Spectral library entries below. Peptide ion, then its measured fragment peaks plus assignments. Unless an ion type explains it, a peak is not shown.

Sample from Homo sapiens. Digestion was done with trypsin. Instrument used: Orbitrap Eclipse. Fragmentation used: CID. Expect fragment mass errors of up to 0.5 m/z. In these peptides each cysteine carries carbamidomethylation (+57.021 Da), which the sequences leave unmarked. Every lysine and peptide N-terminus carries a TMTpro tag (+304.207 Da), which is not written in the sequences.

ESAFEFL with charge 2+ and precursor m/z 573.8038
279.18 222 y2
408.18 40 y3
555.32 71 y4
564.77 312 precursor-H2O++
592.29 56 b3
739.41 113 b4
868.38 999 b5
869.42 218 b5 13C
1015.51 68 b6
Chance of being right: 0.98